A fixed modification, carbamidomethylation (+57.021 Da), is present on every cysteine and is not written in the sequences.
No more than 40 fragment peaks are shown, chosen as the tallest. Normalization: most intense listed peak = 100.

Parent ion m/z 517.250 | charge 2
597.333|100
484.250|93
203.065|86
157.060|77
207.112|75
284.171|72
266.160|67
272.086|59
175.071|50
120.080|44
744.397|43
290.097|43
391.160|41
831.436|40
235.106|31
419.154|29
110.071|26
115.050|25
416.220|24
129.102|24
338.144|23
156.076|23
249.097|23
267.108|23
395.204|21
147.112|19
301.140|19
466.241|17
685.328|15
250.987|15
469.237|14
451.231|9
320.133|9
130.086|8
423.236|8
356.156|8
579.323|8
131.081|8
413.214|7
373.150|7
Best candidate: SDSFLAEHK [0.99]
Modified residues: none
Molecular formula: C45H68N12O16
Matched intensity: 80%
Protein: Peptidyl-prolyl cis-trans isomerase FKBP3 (FKBP3, Q00688)
Neutral mass: 1032.485 Da
Order not fixed by the main ion series: S1-D2
Identified fragments: 147.112 y1; 284.171 y2; 413.214 y3; 484.250 y4; 597.333 y5; 744.397 y6; 831.436 y7; 416.220 y7^2; 203.065 b2; 290.097 b3; 129.102 y1-H2O; 130.086 y1-NH3; 266.160 y2-H2O; 395.204 y3-H2O; 466.241 y4-H2O; 579.323 y5-H2O; 272.086 b3-H2O; 419.154 b4-H2O; 175.071 a2; 207.112 internal-SF-CO; 235.106 internal-SF; 249.097 internal-EH-H2O; 267.108 internal-EH; 320.133 internal-AEH-H2O; 338.144 internal-AEH; 451.231 internal-LAEH; 110.071 immonium H; 120.080 immonium F

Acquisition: The sample originates from Homo sapiens. Precursor fragmentation: HCD.